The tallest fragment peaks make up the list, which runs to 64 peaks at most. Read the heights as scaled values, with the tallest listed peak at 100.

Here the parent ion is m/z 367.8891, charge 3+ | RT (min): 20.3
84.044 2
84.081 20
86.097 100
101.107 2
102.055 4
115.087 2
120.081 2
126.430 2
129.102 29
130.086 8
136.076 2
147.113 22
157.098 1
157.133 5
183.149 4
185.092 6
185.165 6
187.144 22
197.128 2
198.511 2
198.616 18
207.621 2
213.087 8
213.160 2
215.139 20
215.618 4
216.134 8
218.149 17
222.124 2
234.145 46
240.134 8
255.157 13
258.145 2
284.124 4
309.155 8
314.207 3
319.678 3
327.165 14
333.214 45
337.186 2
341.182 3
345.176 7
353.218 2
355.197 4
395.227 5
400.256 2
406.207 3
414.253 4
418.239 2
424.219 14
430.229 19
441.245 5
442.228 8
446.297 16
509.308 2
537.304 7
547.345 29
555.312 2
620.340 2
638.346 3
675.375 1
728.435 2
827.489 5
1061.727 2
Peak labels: y1 147.113, y2 234.145, y3 333.214, y4 446.297, y5 547.345, b2 258.145, b3 345.176, b4 442.228, b5 555.312, y1-H2O 129.102, y1-NH3 130.086, y2-H2O 216.134, y4-NH3²⁺ 215.139, y8-NH3 827.489, b2-H2O 240.134, b3-H2O 327.165, b4-H2O 424.219, b5-H2O 537.304, b6-H2O 638.346, b6-H2O²⁺ 319.678, a1 102.055, int SP-CO 157.098, int SP 185.092, int IV-CO 185.165, int IV 213.160, int TIV 314.207, immonium E-H2O 84.044, immonium K-NH3 84.081, immonium L/I 86.097, immonium K 101.107
Call: EKSPITIVSK [0.99]
Theoretical neutral mass: 1100.6441 Da
Error: +1.2 ppm
Backbone bonds with an ion: 8 of 9
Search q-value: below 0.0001
Protein match: DUF1479 domain protein (SMACR_09161, A0A8S8ZTB3)
Neutral mass: 1100.645 Da

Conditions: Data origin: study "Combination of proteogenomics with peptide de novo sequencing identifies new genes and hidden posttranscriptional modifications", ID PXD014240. This one is from Sordaria macrospora. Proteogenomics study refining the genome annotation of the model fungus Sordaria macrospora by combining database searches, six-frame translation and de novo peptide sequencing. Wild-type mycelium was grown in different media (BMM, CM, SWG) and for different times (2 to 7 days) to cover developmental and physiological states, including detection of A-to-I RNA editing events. Conditions of this sample: strain: R19027 (wild type); genotype: wild type; genome: PRJNA391581; material: mycelium; time: 7 days; medium: BMM liquid medium; method: trypsin digestion, pH 8. The protein sample was treated with trypsin for digestion.